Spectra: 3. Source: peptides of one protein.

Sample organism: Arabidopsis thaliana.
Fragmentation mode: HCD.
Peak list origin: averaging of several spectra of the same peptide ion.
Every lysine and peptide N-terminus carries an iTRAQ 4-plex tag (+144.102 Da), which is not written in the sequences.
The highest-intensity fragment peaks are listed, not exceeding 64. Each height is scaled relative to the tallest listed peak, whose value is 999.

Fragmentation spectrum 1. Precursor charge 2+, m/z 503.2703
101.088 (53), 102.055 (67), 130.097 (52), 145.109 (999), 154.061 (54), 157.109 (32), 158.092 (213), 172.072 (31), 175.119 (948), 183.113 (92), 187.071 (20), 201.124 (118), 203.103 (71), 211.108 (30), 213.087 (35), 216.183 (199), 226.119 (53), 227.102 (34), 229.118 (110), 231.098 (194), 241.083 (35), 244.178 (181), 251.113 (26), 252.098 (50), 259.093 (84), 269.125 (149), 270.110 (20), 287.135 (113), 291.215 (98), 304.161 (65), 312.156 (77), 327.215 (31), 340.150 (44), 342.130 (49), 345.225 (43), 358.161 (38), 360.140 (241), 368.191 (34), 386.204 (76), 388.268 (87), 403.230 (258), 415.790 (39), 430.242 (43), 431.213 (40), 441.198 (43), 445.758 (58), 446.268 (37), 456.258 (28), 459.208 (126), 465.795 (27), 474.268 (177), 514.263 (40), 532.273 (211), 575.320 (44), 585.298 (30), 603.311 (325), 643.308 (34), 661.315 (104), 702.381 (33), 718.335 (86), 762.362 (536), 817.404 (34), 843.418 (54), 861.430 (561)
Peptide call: VTEEVER
Reliability: 99%
Other contenders: none close
Peak identities: imm E = 102.06; cleaved tag = 145.11; y1-H2O = 157.11; y1-NH3 = 158.09; y1 = 175.12; int EV-CO = 201.12; int TE-CO = 203.10; int EV-H2O = 211.11; int TE-H2O = 213.09; a1 = 216.18; int EV = 229.12; int TE = 231.10; int EE-H2O = 241.08; b1 = 244.18; int EE = 259.09; y2-NH3 = 287.14; y2 = 304.16; b2-H2O = 327.22; int EEV-H2O = 340.15; int TEE-H2O = 342.13; b2 = 345.23; int EEV = 358.16; int TEE = 360.14; y3-NH3 = 386.20; y3 = 403.23; a3 = 446.27; b3-H2O = 456.26; int TEEV = 459.21; b3 = 474.27; y4-H2O = 514.26; y4 = 532.27; a4 = 575.32; b4-H2O = 585.30; b4 = 603.31; y5-H2O = 643.31; y5 = 661.32; b5 = 702.38; y6 = 762.36

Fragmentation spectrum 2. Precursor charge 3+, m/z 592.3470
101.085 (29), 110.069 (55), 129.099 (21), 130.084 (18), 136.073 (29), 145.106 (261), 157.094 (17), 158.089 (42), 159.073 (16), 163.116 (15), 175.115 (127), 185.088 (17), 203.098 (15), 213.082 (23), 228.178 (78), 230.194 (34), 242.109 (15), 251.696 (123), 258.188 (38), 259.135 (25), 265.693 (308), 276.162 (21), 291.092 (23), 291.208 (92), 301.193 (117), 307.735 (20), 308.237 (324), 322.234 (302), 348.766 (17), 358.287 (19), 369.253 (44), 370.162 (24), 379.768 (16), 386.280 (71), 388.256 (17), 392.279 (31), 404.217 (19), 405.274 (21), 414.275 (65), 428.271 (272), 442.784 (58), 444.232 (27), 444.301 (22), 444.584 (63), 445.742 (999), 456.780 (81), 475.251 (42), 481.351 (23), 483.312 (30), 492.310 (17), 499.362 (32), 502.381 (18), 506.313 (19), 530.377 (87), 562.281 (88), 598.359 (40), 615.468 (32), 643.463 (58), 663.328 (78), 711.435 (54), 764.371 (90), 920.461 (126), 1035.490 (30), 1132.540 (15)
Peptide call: LKLPN[+0.9840]GVTTSAQTR
Reliability: 99%
Other contenders: none close
Peak identities: int GV-CO = 129.10; cleaved tag = 145.11; int GV = 157.09; y1-NH3 = 158.09; int SA = 159.07; y1 = 175.12; int PN[+0.9840]-CO = 185.09; int TT = 203.10; int PN[+0.9840] = 213.08; a1 = 230.19; b1 = 258.19; y2-NH3 = 259.14; b2++ = 265.69; y2 = 276.16; b3++ = 322.23; int KL-CO = 358.29; int KL = 386.28; y3 = 404.22; b5++ = 428.27; b6++ = 456.78; y4 = 475.25; a2 = 502.38; b7++ = 506.31; b2 = 530.38; y5 = 562.28; b9-H2O++ = 598.36; a3 = 615.47; b3 = 643.46; y6 = 663.33; y7 = 764.37; y9 = 920.46; y10 = 1035.49; y11 = 1132.54

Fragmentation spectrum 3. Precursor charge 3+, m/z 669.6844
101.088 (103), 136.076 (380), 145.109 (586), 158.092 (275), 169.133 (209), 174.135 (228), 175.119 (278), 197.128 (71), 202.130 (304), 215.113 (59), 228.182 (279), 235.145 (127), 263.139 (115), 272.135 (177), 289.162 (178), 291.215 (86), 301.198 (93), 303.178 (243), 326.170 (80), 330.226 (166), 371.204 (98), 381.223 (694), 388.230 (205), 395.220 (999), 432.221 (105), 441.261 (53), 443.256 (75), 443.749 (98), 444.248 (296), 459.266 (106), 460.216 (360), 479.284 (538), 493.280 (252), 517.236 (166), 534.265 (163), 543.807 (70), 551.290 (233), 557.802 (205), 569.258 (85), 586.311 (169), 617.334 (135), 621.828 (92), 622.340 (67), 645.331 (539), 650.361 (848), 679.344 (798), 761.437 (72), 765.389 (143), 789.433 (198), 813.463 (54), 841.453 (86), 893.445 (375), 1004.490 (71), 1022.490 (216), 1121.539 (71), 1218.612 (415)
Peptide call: GEEGKPVEGADVYVGGR
Reliability: 99%
Other contenders: none close
Peak identities: imm Y = 136.08; cleaved tag = 145.11; y1-NH3 = 158.09; int PV-CO = 169.13; a1 = 174.14; y1 = 175.12; int PV = 197.13; b1 = 202.13; y2-NH3 = 215.11; int VY-CO = 235.15; int VY = 263.14; y3-NH3 = 272.14; y3 = 289.16; a2 = 303.18; int PVE = 326.17; int GK = 330.23; y4-NH3 = 371.20; y4 = 388.23; b5++ = 395.22; a3 = 432.22; int EGK-H2O = 441.26; b6++ = 443.75; int EGK = 459.27; b3 = 460.22; b7++ = 493.28; b4 = 517.24; y5-NH3 = 534.27; y5 = 551.29; b8++ = 557.80; int PVEGAD = 569.26; b9++ = 586.31; b10++ = 621.83; b10++ M+1 = 622.34; y6 = 650.36; b11++ = 679.34; a5 = 761.44; y7 = 765.39; b5 = 789.43; y9 = 893.45; y10 = 1022.49; y12 = 1218.61

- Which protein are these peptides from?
  Ferredoxin--nitrite reductase, chloroplastic (NIR1, Q39161).

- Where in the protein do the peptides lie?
  LKLPNGVTTSAQTR (133-146), VTEEVER (484-490), GEEGKPVEGADVYVGGR (526-542).

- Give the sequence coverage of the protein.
  That is 38 of 586 residues, so 6%.